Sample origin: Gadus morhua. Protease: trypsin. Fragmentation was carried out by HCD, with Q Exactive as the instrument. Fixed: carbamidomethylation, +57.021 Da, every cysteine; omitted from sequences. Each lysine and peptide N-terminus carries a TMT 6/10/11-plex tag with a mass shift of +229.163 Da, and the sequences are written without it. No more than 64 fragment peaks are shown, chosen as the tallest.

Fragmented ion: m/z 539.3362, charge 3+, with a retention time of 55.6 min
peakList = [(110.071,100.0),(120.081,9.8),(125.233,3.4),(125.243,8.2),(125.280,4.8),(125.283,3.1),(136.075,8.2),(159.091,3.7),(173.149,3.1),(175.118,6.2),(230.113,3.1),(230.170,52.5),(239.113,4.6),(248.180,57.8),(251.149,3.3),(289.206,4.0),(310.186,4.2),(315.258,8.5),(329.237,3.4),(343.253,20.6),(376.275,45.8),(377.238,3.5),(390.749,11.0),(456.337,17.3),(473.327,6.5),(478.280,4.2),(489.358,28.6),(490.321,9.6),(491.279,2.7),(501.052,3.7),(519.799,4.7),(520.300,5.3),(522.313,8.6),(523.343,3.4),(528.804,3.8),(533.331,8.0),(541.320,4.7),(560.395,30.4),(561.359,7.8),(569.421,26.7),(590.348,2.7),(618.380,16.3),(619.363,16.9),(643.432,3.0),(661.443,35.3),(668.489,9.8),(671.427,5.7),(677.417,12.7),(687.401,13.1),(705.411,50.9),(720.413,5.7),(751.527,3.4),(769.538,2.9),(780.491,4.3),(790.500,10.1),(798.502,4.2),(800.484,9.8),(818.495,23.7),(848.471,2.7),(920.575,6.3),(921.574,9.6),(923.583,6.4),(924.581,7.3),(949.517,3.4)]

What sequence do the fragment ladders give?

Converting the precursor at m/z 539.3362 (3+) to neutral mass gives 1614.987 Da.

y ions: C-terminus first, starting mass water plus a proton (19.018):
y1 376.275: +357.257 = K(+229.16)
y2 489.358: +113.083 = L/I
y3 560.395: +71.037 = A
y4 661.443: +101.048 = T
y5 798.502: +137.059 = H
MH+ minus the last y ion: 817.49 = an unresolved gap

b series from the N-terminal end, starting value H+ (1.007):
b1 343.253: +342.246 = L/I with the terminal +229.16
b2 490.321: +147.068 = F
b3 561.359: +71.038 = A
b4 618.380: +57.021 = G
b5 705.411: +87.031 = S
b6 818.495: +113.084 = L/I

The matched peptide reads LFAGSLHTAIK and has a calculated mass of 1614.986 Da. The ladders do not distinguish L from I.

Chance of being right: 0.99
Peak identities:
* 376.275 = y(1)
* 489.358 = y(2)
* 560.395 = y(3)
* 661.443 = y(4)
* 798.502 = y(5)
* 343.253 = b(1)
* 490.321 = b(2)
* 561.359 = b(3)
* 618.380 = b(4)
* 705.411 = b(5)
* 818.495 = b(6)
* 478.280 = b(7)(2+)
* 528.804 = b(8)(2+)
* 643.432 = y(4)-H2O
* 780.491 = y(5)-H2O
* 390.749 = y(5)-H2O(2+)
* 687.401 = b(5)-H2O
* 800.484 = b(6)-H2O
* 519.799 = b(8)-H2O(2+)
* 315.258 = a(1)
* 677.417 = a(5)
* 790.500 = a(6)
* 533.331 = p-H2O(3+)
* 239.113 = int. HT
* 251.149 = int. LH
* 110.071 = imm H
* 120.081 = imm F
* 230.170 = intact tag
* 520.300 = b(8)-H2O(2+) 13C